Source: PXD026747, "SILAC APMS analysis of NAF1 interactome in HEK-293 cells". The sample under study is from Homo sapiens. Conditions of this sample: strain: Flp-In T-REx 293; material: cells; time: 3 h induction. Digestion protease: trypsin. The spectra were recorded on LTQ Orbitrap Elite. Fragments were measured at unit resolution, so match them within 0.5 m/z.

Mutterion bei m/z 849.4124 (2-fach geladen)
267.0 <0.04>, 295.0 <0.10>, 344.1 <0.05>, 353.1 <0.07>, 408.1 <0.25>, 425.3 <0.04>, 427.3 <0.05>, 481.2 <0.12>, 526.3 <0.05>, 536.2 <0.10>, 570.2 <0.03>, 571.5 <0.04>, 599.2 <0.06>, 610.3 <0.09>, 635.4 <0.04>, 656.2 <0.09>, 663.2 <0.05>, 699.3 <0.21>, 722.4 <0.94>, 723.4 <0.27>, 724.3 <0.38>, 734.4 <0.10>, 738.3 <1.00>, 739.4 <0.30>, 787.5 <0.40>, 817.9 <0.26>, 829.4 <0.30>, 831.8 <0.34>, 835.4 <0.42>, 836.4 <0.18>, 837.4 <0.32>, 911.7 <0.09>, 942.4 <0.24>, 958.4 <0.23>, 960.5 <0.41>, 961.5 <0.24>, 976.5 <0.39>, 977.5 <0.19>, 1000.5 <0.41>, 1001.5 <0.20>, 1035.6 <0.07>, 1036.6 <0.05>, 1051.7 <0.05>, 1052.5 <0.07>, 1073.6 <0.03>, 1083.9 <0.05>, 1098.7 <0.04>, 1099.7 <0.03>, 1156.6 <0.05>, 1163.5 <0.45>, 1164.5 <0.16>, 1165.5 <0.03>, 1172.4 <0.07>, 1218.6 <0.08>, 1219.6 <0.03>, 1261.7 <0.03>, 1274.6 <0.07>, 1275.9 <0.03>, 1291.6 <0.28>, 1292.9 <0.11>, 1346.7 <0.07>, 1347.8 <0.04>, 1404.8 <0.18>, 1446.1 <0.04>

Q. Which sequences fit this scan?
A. GAEEM(+15.99)ETVIPVDVMR(+6.02)
Reliability: very high

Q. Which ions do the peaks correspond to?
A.
526.3 → y4
722.4 → y6
835.4 → y7
1035.6 → y9
656.2 → y11^2+
663.2 → b6
976.5 → b9
1073.6 → b10
1172.4 → b11
295.0 → y2-NH3
958.4 → b9-H2O
635.4 → a6
723.4 → y6 isotope
836.4 → y7 isotope
977.5 → b9 isotope
1036.6 → y9 isotope

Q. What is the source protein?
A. Parkinson disease protein 7 (PARK7, Q99497), residues 13 to 27.

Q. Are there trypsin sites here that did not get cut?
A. No site was missed.

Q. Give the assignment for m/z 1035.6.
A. m/z 1035.6 is assigned as y9, that is, the last 9 residues (TVIPVDVMR), charge 1+.